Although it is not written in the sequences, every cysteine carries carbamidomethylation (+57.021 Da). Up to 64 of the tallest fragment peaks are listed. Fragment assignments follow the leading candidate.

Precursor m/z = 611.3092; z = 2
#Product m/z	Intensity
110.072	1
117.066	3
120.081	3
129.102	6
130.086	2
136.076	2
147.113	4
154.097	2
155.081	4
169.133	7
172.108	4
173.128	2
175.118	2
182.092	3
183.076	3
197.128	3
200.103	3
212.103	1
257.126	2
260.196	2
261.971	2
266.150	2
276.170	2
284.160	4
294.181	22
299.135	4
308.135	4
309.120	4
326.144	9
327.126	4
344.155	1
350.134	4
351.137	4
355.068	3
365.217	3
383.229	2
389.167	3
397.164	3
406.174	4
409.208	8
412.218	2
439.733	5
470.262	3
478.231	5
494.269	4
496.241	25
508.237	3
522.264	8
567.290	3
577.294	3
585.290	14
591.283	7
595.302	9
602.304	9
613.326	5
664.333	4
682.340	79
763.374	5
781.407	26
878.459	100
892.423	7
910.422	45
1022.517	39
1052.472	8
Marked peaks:
y1: 147.113
y2: 294.181
y3: 409.208
y4: 496.241
y5: 595.302
y6: 682.340
y7: 781.407
y8: 878.459
y8(2+): 439.733
y10: 1022.517
b2: 200.103
b3: 257.126
b4: 344.155
y1-H2O: 129.102
y1-NH3: 130.086
y2-H2O: 276.170
y4-H2O: 478.231
y5-H2O: 577.294
y6-H2O: 664.333
b2-H2O: 182.092
b2-NH3: 183.076
b4-H2O: 326.144
b4-NH3: 327.126
b6-H2O: 522.264
b10-H2O: 910.422
a2: 172.108
precursor-H2O(2+): 602.304
int PV-CO: 169.133
int PV: 197.128
int SPV-H2O: 266.150
int SPV: 284.160
int SDF: 350.134
int PVSV: 383.229
int SVSD: 389.167
int PVSVS: 470.262
int PVSVSD: 585.290
imm. F: 120.081
Candidates, best first:
* QAGSPVSVSDFK: very strong, 99%
PTMs: none
Elemental formula: C53H84N14O19
Backbone bonds with an ion: 10 of 11
Protein: Alpha-glucan water dikinase-like N-terminal Ig-like domain-containing protein (PPAR00522_LOCUS14156, A0A7S0V7M8)
Residues: 88-99
Observed mass: 1220.604 Da
Residues whose order the peaks leave open: Q1-A2

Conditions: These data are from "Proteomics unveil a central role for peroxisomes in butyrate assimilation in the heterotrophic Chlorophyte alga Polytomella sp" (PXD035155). Species of origin: Polytomella sp. SAG 198.80. Experimental condition: strain: SAG 198.80; material: cells; medium: HBP medium with butyrate (1 gC/L); time: exponential growth phase. Enzymatic digestion was performed using trypsin. Data were collected on Q Exactive HF.